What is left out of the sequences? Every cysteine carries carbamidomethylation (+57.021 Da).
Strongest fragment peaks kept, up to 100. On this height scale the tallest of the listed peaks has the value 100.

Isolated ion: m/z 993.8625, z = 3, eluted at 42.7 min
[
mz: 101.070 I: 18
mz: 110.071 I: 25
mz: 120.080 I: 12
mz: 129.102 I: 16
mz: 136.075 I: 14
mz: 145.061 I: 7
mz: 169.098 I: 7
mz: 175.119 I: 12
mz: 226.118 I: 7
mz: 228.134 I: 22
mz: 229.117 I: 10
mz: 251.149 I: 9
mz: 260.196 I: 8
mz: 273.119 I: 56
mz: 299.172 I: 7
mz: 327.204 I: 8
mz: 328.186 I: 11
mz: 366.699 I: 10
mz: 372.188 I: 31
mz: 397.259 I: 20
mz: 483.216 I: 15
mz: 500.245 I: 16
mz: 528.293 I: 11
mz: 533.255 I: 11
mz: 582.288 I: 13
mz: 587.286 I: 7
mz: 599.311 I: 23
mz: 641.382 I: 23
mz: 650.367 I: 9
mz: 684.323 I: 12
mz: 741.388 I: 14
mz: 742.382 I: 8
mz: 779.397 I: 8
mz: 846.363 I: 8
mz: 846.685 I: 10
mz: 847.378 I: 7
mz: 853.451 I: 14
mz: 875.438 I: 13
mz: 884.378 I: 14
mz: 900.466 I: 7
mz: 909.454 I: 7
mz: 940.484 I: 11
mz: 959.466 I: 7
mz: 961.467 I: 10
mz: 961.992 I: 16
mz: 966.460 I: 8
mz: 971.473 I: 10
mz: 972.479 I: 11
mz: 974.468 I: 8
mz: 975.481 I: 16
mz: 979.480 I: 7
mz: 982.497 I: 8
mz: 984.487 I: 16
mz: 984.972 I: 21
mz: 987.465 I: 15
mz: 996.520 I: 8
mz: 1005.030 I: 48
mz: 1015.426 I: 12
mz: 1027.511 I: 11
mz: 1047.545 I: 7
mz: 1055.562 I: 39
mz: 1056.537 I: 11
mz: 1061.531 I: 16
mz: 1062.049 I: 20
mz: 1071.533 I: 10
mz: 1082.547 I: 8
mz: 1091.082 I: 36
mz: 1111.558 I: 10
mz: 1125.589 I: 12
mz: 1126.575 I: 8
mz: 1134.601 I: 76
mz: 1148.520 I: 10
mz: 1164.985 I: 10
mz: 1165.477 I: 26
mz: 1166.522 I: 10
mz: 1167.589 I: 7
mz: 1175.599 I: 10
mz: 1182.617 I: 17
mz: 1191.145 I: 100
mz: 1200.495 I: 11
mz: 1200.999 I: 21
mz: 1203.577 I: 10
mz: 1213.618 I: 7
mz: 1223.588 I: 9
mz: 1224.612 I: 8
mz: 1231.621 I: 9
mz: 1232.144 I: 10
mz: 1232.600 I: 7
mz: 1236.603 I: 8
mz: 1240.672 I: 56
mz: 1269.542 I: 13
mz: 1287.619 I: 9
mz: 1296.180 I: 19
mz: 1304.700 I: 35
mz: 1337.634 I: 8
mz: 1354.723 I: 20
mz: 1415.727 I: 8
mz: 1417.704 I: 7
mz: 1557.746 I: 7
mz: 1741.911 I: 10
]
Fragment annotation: 260.196 y2, 397.259 y3, 528.293 y4, 641.382 y5, 853.451 y7, 940.484 y8, 1027.511 y9, 1287.619 y11, 779.397 y13^2, 1005.030 y17^2, 1055.562 y18^2, 1091.082 y19^2, 1134.601 y20^2, 1191.145 y21^2, 1240.672 y22^2, 1304.700 y23^2, 145.061 b2, 273.119 b3, 372.188 b4, 500.245 b5, 599.311 b6, 129.102 y1-H2O, 587.286 y10-NH3^2, 996.520 y17-NH3^2, 1082.547 y19-NH3^2, 1125.589 y20-H2O^2, 1182.617 y21-NH3^2, 1232.144 y22-NH3^2, 1296.180 y23-NH3^2, 483.216 b5-NH3, 582.288 b6-NH3, 228.134 int. QV, 229.117 int. DI, 251.149 int. HI, 327.204 int. VQV, 101.070 imm Q, 110.071 imm H, 136.075 imm Y
Candidate: SGQVQVLSATPLLQRNPYSSPDIMHIK
Posterior probability: 99%
Elemental formula: C131H215N37O40S
Mass error: +0.3 ppm
Matched intensity: 57%
Cleavages seen: 18 of 26
Observed mass: 2978.566 Da
Order not fixed by the main ion series: S1-G2, P11-Q14, R15-N16, P17-Y18, P21-D22, I26-K27

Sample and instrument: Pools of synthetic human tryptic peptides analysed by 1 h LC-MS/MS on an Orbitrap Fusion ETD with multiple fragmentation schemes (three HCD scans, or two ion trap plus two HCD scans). Conditions of this sample: run type: standard. Fragmented by HCD. Material: synthetic peptides.